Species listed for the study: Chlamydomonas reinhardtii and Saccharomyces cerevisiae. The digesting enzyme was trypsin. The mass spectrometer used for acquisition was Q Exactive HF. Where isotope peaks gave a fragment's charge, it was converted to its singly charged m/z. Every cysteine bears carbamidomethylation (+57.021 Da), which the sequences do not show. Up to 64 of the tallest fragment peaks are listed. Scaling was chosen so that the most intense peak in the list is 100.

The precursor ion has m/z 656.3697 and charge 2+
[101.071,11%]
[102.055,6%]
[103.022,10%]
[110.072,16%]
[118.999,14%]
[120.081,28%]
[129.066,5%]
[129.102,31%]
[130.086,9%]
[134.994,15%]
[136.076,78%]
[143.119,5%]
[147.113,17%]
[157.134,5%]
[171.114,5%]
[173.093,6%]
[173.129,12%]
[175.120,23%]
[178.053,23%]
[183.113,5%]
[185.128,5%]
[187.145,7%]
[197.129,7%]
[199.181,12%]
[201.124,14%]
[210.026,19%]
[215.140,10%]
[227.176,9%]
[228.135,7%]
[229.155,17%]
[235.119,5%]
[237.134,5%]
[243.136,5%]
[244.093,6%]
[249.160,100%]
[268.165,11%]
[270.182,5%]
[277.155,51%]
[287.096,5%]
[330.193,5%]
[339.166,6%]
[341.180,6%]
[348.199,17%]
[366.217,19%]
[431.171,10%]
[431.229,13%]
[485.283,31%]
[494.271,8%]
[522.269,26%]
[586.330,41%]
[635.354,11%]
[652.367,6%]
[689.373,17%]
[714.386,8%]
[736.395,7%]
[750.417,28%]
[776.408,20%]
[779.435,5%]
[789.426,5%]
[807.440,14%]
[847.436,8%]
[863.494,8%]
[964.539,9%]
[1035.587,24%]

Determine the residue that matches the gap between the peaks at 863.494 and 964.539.
Gap of 101.045 observed, consistent with residue mass 101.048 for threonine (T).

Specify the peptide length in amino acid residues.
12 amino acid residues.

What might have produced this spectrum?
YIATIGVEVHPL
Match probability: 99%

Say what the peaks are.
* 229.155 = y2
* 366.217 = y3
* 750.417 = y7
* 863.494 = y8
* 964.539 = y9
* 1035.587 = y10
* 277.155 = b2
* 348.199 = b3
* 431.229 = b4-H2O
* 249.160 = a2
* 270.182 = IGV internal
* 102.055 = imm(E)
* 110.072 = imm(H)
* 136.076 = imm(Y)

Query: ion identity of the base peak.
That's a2 at m/z 249.160, in other words the first 2 residues (YI), charge 1+, minus CO.

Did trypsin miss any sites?
There are none.

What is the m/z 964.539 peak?
The peak at m/z 964.539 is the ion y9, which here means the last 9 residues (TIGVEVHPL), charge 1+.